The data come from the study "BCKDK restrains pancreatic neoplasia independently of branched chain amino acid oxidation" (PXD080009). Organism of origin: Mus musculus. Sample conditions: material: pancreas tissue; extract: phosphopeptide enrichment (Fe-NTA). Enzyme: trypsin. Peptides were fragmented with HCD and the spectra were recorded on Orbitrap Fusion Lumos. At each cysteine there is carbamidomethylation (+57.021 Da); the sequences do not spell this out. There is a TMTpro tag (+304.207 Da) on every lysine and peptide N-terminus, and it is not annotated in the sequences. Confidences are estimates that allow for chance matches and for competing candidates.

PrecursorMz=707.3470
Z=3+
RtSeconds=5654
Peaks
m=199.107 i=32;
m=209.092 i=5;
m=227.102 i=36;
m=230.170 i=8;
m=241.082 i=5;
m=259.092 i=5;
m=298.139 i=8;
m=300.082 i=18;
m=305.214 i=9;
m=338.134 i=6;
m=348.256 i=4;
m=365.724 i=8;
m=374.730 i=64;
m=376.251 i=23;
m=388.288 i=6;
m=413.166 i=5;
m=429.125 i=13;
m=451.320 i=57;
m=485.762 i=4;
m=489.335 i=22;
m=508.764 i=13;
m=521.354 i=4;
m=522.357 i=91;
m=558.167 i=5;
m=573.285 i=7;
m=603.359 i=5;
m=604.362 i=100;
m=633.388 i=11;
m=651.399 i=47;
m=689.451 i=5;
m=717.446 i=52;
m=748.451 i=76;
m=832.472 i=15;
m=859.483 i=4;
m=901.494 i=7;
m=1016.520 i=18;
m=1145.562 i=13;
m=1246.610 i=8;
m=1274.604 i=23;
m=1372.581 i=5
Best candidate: ALDIDS[Phospho]DEEPEAK
Probability correct: 99%
Close rivals: none
PTMs: phosphorylation on S6; Chemical formula: C75[13C]14H145N16[15N]4O36P; Theoretical neutral mass: 2119.0219 Da; Bonds covered: 9 of 12; Order not shown by the fragments: S6-E9
Assigned peaks:
- 451.320: y1 +K
- 522.357: y2 +A
- 651.399: y3 +E
- 748.451: y4 +P
- 374.730: y4 2+
- 376.251: b1 +A
- 489.335: b2 +L
- 604.362: b3 +D
- 717.446: b4 +I
- 832.472: b5 +D
- 1372.581: b9
- 633.388: y3-H2O
- 365.724: y4-H2O 2+
- 859.483: y5-H2O
- 901.494: b6-H3PO4
- 1016.520: b7-H3PO4
- 1145.562: b8-H3PO4
- 1274.604: b9-H3PO4
- 348.256: a1
- 689.451: a4
- 199.107: int. EP-CO
- 209.092: int. EP-H2O
- 227.102: int. EP
- 241.082: int. EE-H2O
- 259.092: int. EE
- 298.139: int. PEA
- 305.214: intact tag